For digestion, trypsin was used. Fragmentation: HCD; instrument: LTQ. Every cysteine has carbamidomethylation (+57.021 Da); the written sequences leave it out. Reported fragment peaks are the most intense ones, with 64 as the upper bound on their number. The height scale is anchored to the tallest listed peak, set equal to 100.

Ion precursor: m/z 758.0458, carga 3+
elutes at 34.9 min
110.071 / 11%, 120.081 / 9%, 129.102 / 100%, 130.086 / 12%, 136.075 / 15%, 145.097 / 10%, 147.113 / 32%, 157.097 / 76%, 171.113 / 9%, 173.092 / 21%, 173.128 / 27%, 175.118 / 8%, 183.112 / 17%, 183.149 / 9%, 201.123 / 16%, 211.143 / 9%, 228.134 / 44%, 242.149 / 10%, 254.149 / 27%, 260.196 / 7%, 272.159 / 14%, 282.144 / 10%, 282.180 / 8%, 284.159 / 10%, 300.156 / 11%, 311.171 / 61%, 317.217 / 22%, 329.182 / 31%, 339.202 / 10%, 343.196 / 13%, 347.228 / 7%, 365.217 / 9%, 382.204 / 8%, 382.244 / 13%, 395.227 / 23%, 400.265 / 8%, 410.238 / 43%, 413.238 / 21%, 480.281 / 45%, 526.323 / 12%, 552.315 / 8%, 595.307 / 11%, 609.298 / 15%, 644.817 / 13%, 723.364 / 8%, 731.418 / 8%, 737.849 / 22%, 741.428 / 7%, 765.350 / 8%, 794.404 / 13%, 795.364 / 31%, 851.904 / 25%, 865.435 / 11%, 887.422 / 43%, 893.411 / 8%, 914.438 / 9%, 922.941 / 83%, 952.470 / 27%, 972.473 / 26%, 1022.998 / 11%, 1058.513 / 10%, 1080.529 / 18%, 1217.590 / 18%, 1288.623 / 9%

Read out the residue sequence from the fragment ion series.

Neutral precursor mass: 2271.116 Da, from m/z 758.0458 at charge 3+.

y series, read from the C-terminus, beginning at water plus a proton (19.018):
y1 147.113: +128.095 = K
y2 260.196: +113.083 = L/I
y3 317.217: +57.021 = G
y4 480.281: +163.064 = Y
y5 595.307: +115.026 = D
y6 723.364: +128.057 = Q
y7 794.404: +71.040 = A
y8 865.435: +71.031 = A
y9 952.470: +87.035 = S
y10 1080.529: +128.059 = Q
y11 1217.590: +137.061 = H
y12 1288.623: +71.033 = A
Last y -> MH+ (whole peptide): 983.50 = a gap that this step does not resolve

For the b series, read from the N-terminus and start from a proton (1.007):
b? 157.097: +156.090 = a gap that could be R, or G + V
b? 228.134: +71.037 = A
b? 329.182: +101.048 = T

Joining the ladders at b 329.182 and y 1288.623: 655.33 = a gap that this step does not resolve

So far the sequence reads <gap 156.090>AT<gap 655.33>AHQSAAQDYGLK, with masses in place of the unread parts. Mass does not tell L from I, so L stands for either.

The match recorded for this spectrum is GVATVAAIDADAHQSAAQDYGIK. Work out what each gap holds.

Gap 156.090 -> GV (156.090)
Gap 655.33 -> VAAIDAD (655.318)
Calculated mass 2271.113 Da; observed 2271.116 Da.

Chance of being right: 0.99
Identified fragments:
H immonium 110.071
a2+ 129.102
y1-NH3+ 130.086
Y immonium 136.075
internal AT-CO 145.097
y1+ 147.113
b2+ 157.097
internal VA 171.113
internal AT 173.092
internal TV-CO 173.128
internal TV-H2O 183.112
internal TV 201.123
b3+ 228.134
internal VAA 242.149
internal VAT-H2O 254.149
y2+ 260.196
internal VAT 272.159
internal AID 300.156
b4-H2O+ 311.171
y3+ 317.217
b4+ 329.182
internal ATVA 343.196
b5-H2O+ 410.238
y4+ 480.281
b7-H2O+ 552.315
y5+ 595.307
y11++ 609.298
y12++ 644.817
y6+ 723.364
y14++ 737.849
y7+ 794.404
y15++ 795.364
y16++ 851.904
y8+ 865.435
y17++ 887.422
y18++ 922.941
y9+ 952.470
y19++ 972.473
y20++ 1022.998
y21++ 1058.513
y10+ 1080.529
y11+ 1217.590
y12+ 1288.623